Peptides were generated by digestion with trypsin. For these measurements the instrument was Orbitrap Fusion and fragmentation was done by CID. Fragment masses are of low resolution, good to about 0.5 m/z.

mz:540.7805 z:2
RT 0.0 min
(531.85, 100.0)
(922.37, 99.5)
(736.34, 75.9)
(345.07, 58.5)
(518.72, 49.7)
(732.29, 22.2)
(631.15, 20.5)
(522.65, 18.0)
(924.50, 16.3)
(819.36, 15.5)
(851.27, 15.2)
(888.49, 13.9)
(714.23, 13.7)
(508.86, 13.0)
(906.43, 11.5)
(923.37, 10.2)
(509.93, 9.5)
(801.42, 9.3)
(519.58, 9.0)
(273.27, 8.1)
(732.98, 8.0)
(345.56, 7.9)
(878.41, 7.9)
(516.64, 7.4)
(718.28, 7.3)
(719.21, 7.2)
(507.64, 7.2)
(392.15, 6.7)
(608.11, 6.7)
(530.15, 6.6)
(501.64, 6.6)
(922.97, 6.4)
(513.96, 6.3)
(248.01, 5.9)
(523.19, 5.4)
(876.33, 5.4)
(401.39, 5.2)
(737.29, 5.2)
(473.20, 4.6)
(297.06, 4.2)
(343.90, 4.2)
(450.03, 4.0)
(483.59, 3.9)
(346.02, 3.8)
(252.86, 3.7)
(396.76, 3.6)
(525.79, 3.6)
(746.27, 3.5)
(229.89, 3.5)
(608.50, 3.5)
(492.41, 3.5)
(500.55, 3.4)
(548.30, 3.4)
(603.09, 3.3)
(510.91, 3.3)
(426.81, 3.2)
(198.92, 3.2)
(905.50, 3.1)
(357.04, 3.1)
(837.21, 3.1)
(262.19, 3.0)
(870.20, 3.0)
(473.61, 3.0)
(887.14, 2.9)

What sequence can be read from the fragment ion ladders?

At charge 2+, a precursor m/z of 540.7805 gives a neutral mass of 1079.546 Da.

Take a proton (1.007) as the start and read the b series from the N-terminus:
b1 345.07: +344.06 = D with the terminal +229.16
b2 473.20: +128.13 = Q
b3 530.15: +56.95 = G
b4 631.15: +101.00 = T
b5 732.29: +101.14 = T
b6 819.36: +87.07 = S
b7 906.43: +87.07 = S
MH+ - H2O - last b ion: 156.11 = R

The peptide in the match is (tmt)-DQGTTSSR, at 1079.541 Da by calculation.

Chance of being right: 99%
Explained peaks:
ion	m/z
y2	262.19
y7	736.34
b1	345.07
b2	473.20
b3	530.15
b4	631.15
b5	732.29
b6	819.36
b7	906.43
y7-18	718.28
b5-18	714.23
b6-18	801.42
b7-18	888.49
a7	878.41
p-18(2+)	531.85
y7+i	737.29